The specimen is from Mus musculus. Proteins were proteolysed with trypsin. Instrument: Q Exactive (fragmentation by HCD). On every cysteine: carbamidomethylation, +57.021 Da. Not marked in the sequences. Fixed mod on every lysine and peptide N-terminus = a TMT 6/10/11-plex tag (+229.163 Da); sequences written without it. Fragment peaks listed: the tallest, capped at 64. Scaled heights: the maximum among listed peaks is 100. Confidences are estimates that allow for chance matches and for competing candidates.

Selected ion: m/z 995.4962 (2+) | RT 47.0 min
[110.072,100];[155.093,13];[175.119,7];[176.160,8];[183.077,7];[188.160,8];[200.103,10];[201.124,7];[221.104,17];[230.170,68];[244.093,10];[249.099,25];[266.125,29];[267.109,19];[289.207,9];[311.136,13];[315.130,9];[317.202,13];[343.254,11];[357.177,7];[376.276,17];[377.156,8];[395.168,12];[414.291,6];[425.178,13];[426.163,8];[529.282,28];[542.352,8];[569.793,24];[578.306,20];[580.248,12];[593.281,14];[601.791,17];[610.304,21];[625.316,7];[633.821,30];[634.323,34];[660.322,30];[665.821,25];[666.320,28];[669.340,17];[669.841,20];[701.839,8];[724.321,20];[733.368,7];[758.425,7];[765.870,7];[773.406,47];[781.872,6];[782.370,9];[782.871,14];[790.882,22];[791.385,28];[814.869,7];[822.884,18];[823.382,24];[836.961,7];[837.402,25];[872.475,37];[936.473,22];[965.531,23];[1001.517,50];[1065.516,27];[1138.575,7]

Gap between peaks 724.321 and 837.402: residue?
The separation is 113.081, consistent with leucine or isoleucine (L/I) at residue mass 113.084.

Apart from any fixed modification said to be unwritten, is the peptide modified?
Yes, it has oxidation on M2.

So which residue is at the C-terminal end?
Threonine (T)

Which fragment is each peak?
  110.072 H immonium
  230.170 whole tag
  289.207 a1+
  315.130 internal AQD
  317.202 b1+
  357.177 internal QDI
  377.156 internal EHQ-H2O
  395.168 internal EHQ
  529.282 b3-CH4SO+
  593.281 b3+
  601.791 b8++
  660.322 b4-CH4SO+
  665.821 b9++
  666.320 b9++ M+1
  724.321 b4+
  773.406 b5-CH4SO+
  822.884 b12++
  823.382 b12++ M+1
  837.402 b5+
  872.475 b6-CH4SO+
  936.473 b6+
  1001.517 b7-CH4SO+
  1065.516 b7+
  1138.575 b8-CH4SO+

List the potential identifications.
SM[+15.9949]EMLVEHQAQDILT
Estimated probability: 98%

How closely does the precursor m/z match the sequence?
The mass error is +1.4 ppm, as the calculated m/z is 995.4948.

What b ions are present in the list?
b1, b3, b4, b5, b6, b7, b8, b9 and b12.